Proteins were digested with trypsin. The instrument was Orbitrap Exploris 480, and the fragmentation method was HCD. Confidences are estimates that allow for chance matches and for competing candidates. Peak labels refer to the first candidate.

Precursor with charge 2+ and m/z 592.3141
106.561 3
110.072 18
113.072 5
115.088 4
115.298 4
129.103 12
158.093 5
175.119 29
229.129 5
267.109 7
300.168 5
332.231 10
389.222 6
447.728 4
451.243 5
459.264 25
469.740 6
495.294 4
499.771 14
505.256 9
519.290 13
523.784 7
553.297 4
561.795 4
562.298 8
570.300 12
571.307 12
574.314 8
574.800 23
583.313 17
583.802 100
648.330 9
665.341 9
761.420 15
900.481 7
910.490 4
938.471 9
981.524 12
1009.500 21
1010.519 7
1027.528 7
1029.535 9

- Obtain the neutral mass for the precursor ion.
  The m/z less the proton mass (1.00728), all multiplied by 2, is 1182.614 Da.

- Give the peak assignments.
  [(175.12, "y1 +R"), (519.29, "y5"), (648.33, "y6 +E"), (761.42, "y7 +I"), (459.26, "y8^2 +R"), (523.78, "y9^2 +E"), (267.11, "b2 +HE"), (665.34, "b5 +RIE"), (938.47, "b8 +TTA"), (469.74, "b8^2"), (1009.50, "b9 +A"), (505.26, "b9^2"), (158.09, "y1-17"), (229.13, "y2-17"), (300.17, "y3-17"), (900.48, "y8-17"), (1029.54, "y9-17"), (583.31, "precursor-18^2"), (583.80, "precursor-17^2"), (110.07, "imm H")]

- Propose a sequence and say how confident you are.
  * HERIETTAAR | 99%

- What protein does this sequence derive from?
  Large ribosomal subunit protein bL17 (rplQ, A0A8S0W6V1), residues 27 to 36.

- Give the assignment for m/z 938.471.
  m/z 938.471, ion b8, the first 8 residues (HERIETTA), charge 1+.